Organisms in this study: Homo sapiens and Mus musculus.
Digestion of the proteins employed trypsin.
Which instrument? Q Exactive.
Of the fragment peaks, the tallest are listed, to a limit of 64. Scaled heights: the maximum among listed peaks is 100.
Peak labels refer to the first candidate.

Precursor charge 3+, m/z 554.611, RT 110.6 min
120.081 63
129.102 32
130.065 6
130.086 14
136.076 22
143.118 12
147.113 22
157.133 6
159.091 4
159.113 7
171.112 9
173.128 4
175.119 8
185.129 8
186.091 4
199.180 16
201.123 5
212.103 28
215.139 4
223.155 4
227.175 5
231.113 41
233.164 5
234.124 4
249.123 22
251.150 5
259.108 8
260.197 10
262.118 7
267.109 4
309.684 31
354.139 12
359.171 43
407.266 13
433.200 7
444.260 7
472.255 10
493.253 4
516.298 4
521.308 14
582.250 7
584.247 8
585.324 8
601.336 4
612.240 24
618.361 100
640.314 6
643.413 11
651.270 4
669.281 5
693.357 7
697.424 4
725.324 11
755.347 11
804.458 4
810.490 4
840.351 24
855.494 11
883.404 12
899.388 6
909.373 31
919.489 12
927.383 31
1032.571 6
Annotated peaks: 147.113 = y1, 260.197 = y2, 407.266 = y3, 521.308 = y4, 618.361 = y5, 309.684 = y5²⁺, 804.458 = y7, 919.489 = y8, 1032.571 = y9, 585.324 = y10²⁺, 693.357 = y12²⁺, 129.102 = y1-H2O, 130.086 = y1-NH3, 601.336 = y5-NH3, 259.108 = b2-H2O, 612.240 = b5-H2O, 725.324 = b6-H2O, 840.351 = b7-H2O, 927.383 = b8-H2O, 249.123 = a2, 212.103 = int. PN, 223.155 = int. HI-CO, 234.124 = int. NF-CO, 251.150 = int. HI, 262.118 = int. NF, 267.109 = int. EH, 354.139 = int. SEH, 359.171 = int. PNF, 472.255 = int. PNFL, 120.081 = immonium F
Putative IDs: {"EFSEHIDSVPNFLK": "99%"}
Modified residues: none
Chemical formula: C76H112N18O24
Bond coverage: 10 of 13
Source protein: Very large A-kinase anchor protein (CRYBG3, Q68DQ2)
Residues: 2495-2508
Protein's organism: Homo sapiens
Precursor neutral mass: 1660.811 Da